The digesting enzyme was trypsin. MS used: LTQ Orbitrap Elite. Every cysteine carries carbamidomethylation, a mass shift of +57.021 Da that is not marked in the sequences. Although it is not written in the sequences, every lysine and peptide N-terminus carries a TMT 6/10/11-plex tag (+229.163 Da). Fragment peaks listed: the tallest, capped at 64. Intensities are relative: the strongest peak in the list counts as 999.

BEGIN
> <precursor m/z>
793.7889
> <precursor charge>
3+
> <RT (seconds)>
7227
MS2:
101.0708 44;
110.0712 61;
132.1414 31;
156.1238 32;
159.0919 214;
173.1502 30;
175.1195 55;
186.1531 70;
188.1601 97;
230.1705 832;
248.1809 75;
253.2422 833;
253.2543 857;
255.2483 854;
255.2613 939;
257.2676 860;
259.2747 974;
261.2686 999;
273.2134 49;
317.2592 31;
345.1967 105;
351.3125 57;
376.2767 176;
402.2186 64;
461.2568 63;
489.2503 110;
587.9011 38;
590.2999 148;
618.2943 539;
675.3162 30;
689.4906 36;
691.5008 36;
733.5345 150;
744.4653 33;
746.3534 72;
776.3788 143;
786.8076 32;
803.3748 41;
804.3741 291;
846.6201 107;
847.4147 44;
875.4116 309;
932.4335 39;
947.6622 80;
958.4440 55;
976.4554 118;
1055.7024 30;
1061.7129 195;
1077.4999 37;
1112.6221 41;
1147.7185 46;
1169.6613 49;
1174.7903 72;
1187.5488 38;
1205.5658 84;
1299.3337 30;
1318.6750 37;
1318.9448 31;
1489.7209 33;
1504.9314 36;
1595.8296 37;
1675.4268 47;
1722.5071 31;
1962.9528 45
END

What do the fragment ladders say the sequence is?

From precursor m/z 793.7889 and charge 3+, the neutral mass comes to 2378.345 Da.

y series read C-terminus first; origin at water plus a proton (19.018):
y1 376.2767: +357.2589 = K(+229.16)
y2 733.5345: +357.2578 = K(+229.16)
y3 846.6201: +113.0856 = L/I
y4 947.6622: +101.0421 = T
y5 1061.7129: +114.0507 = N
y6 1174.7903: +113.0774 = L/I
Taking the last y ion from MH+ leaves 1204.56 = residues not identified by this step

b series from the N-terminal end, starting value H+ (1.007):
b1 345.1967: +344.1894 = D with the terminal +229.16
b2 402.2186: +57.0219 = G
b3 489.2503: +87.0317 = S
b4 618.2943: +129.0440 = E
b5 804.3741: +186.0798 = W
b6 875.4116: +71.0375 = A
b7 976.4554: +101.0438 = T
b8 1077.4999: +101.0445 = T
b9 1205.5658: +128.0659 = Q

So the match is DGSEWATTQLNTLKK, and its mass works out to 2378.341 Da. Caveat: nothing in these steps tells L from I.

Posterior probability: 99%
Fragment ions:
- 101.07: imm. Q
- 159.09: imm. W
- 230.17: cleaved tag
- 345.20: b1
- 376.28: y1
- 402.22: b2
- 461.26: a3
- 489.25: b3
- 587.90: y6++
- 590.30: a4
- 618.29: b4
- 733.53: y2
- 744.47: y9-NH3++
- 776.38: a5
- 804.37: b5
- 846.62: y3
- 847.41: a6
- 875.41: b6
- 947.66: y4
- 958.44: b7-H2O
- 976.46: b7
- 1061.71: y5
- 1077.50: b8
- 1174.79: y6
- 1187.55: b9-H2O
- 1205.57: b9